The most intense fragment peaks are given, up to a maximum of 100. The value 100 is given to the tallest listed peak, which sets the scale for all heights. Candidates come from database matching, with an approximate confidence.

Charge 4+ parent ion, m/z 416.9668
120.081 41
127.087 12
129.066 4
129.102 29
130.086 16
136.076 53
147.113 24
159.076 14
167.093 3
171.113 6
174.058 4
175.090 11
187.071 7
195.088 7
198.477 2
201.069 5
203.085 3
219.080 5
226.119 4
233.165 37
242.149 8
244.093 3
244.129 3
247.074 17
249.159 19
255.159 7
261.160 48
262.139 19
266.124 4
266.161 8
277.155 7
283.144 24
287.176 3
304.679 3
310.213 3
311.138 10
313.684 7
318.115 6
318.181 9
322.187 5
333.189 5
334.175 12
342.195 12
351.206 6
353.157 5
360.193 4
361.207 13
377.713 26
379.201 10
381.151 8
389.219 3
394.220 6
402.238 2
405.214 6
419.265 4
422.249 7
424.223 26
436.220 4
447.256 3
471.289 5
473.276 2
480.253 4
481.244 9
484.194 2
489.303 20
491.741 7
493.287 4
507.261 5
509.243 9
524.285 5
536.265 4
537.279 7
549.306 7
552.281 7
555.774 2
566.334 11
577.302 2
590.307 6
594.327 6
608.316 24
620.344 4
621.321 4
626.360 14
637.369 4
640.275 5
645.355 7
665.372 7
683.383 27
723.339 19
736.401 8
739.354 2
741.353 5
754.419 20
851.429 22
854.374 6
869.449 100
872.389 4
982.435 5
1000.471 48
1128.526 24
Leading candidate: LFYLGAMDAGHKVDK 99%
Modifications: none
Calculated mass: 1663.8392 Da
Mass error: -0.7 ppm
Share of listed intensity explained: 71%
Backbone bonds with an ion: 11 of 14
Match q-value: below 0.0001
Source protein: Vacuolar protein sorting-associated protein 17 (SMACR_07366, A0A8S8ZS11)
Order not shown by the fragments: L1-F2, L4-G5, A6-M7
Assigned peaks:
- y1, 147.113
- y2, 262.139
- y3, 361.207
- y4, 489.303
- y5, 626.360
- y5^2, 313.684
- y6, 683.383
- y6^2, 342.195
- y7, 754.419
- y7^2, 377.713
- y8, 869.449
- y10^2, 536.265
- y12^2, 621.321
- b2, 261.160
- b3, 424.223
- b5, 594.327
- y1-H2O, 129.102
- y1-NH3, 130.086
- y2-H2O, 244.129
- y4-H2O, 471.289
- y5-H2O^2, 304.679
- y6-H2O^2, 333.189
- y8-H2O, 851.429
- y9-H2O^2, 491.741
- y11-H2O^2, 555.774
- a2, 233.165
- a5, 566.334
- internal GA, 129.066
- internal DA-CO, 159.076
- internal GH-CO, 167.093
- internal LG, 171.113
- internal AM-CO, 175.090
- internal DA, 187.071
- internal GH, 195.088
- internal AM, 203.085
- internal MD-CO, 219.080
- internal LGA, 242.149
- internal DAG, 244.093
- internal MD, 247.074
- internal YL-CO, 249.159
- internal AGH, 266.124
- internal HK, 266.161
- internal YL, 277.155
- internal FY-CO, 283.144
- internal FY, 311.138
- internal YLG, 334.175
- internal DAGH, 381.151
- internal AGHK, 394.220
- internal YLGA, 405.214
- internal GHKV, 422.249
- internal HKVD, 480.253
- internal FYLG, 481.244
- imm. F, 120.081
- imm. Y, 136.076

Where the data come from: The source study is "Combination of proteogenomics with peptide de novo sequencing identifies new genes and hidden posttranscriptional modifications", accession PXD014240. The specimen is from Sordaria macrospora. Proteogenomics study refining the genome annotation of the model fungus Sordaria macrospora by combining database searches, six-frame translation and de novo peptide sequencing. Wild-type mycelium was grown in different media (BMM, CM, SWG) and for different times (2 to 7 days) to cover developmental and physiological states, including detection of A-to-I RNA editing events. Digestion enzyme: trypsin.